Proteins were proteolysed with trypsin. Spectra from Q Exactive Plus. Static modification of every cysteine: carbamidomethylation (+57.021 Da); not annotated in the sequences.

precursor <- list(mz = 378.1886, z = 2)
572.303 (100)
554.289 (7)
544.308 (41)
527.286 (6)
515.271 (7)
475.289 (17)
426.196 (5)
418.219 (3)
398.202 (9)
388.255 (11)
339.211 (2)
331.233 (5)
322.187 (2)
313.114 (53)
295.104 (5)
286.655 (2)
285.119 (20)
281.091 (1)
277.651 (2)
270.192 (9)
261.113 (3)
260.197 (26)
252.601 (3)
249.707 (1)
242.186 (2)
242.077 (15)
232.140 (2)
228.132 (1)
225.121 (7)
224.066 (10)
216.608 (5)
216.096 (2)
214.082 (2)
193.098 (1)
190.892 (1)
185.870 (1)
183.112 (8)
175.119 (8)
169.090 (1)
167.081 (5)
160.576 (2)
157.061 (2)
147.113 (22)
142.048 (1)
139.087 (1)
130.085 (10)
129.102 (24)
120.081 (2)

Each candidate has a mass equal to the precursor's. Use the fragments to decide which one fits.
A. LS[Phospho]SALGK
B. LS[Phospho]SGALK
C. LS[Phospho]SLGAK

Best fit: B
Matched b and y ions: 4 for A, 6 for B and 4 for C.

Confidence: confident, 99%
Matched peaks: 147.113 y1, 260.197 y2, 331.233 y3, 388.255 y4, 475.289 y5, 281.091 b2, 129.102 y1-H2O, 130.085 y1-NH3, 242.186 y2-H2O, 544.308 y6-H3PO4, 183.112 b2-H3PO4, 398.202 b5-H3PO4, 216.096 SGA internal